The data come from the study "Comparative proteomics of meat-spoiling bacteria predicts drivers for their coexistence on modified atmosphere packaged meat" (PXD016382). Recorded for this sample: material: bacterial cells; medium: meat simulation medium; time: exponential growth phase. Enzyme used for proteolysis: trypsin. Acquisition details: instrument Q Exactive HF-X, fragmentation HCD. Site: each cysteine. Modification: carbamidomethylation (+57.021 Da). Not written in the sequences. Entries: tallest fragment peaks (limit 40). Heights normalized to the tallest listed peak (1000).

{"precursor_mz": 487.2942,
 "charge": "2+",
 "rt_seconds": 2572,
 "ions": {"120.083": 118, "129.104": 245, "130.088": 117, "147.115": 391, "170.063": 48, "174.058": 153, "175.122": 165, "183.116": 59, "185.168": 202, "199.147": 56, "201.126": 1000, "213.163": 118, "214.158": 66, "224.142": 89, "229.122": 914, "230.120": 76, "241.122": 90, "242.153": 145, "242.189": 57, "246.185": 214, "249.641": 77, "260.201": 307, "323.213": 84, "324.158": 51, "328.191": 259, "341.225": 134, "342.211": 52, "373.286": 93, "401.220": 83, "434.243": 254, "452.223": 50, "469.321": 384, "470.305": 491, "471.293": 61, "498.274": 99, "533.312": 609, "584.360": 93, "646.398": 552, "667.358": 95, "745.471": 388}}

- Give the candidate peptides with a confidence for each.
  DIVIVSTAR (0.99)

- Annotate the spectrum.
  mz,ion
175.122,y1
185.168,int(IV-CO)
201.126,a2
213.163,int(IV)
229.122,b2
328.191,b3
434.243,y4
533.312,y5
646.398,y6
745.471,y7